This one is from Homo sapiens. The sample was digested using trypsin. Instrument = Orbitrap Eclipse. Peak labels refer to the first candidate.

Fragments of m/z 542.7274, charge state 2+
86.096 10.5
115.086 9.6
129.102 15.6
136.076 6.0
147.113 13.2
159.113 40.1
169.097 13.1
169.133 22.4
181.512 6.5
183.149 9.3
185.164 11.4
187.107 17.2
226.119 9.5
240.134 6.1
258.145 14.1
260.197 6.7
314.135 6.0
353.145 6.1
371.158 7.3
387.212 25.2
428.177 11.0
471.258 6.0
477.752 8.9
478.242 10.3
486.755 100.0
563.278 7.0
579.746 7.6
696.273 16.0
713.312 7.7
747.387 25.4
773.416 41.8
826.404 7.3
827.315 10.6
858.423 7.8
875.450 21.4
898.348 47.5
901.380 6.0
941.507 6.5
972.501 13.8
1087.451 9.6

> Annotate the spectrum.
147.113 is y1+ +K, 696.273 is y5+, 827.315 is y6+ +M, 898.348 is y7+ +A, 187.107 is b2+ +SV, 258.145 is b3+ +A, 129.102 is y1-H2O+, 169.097 is b2-H2O+, 240.134 is b3-H2O+, 159.113 is a2+

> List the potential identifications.
#1 SVAMC(cam)EMEK (prob. 99%)

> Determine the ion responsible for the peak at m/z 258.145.
mz=258.145; ion=b3+; description=the first 3 residues (SVA), charge 1+

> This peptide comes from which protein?
Rho-associated protein kinase 1 (ROCK1, Q13464), residues 710 to 718.

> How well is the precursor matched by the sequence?
Calculated m/z: 542.7272; error: +0.3 ppm.

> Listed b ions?
b2 and b3.